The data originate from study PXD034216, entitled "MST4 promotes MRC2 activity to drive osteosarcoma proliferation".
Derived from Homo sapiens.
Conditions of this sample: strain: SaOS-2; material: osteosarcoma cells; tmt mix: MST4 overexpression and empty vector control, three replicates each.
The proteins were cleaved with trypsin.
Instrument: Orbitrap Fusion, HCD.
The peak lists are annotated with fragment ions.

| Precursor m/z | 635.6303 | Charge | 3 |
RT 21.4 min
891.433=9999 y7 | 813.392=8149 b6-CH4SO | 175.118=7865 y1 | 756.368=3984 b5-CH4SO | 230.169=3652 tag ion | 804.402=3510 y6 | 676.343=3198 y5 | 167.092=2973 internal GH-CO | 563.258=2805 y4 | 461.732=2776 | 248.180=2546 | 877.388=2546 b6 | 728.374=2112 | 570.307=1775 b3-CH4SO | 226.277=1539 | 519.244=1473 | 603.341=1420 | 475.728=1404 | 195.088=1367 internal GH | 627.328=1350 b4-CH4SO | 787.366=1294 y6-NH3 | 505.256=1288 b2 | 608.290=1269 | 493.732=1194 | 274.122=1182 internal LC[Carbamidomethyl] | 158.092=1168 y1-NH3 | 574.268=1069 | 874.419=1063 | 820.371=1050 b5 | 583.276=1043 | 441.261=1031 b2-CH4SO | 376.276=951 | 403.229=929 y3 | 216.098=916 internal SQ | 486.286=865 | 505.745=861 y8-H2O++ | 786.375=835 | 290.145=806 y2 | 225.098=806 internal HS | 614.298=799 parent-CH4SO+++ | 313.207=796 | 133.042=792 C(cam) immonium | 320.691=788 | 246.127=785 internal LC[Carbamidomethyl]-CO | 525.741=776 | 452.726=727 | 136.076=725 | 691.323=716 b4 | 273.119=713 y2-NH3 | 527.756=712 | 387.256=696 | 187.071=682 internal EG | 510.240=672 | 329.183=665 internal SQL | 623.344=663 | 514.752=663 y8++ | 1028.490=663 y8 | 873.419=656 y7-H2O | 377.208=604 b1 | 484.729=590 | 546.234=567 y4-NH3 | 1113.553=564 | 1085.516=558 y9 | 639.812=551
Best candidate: [TMT6plex]-M[Oxidation]QEGEGHSQLC[Carbamidomethyl]LDR
Assignment confidence: very high, 99%
Modifications: a TMT 6/10/11-plex tag on the N-terminus, oxidation on M1 and carbamidomethylation on C11
Mass error: -1.5 ppm
Backbone bonds with an ion: 12 of 13
Protein: General transcription factor 3C polypeptide 2 (GTF3C2, Q8WUA4)
Order not fixed by the main ion series: E3-G4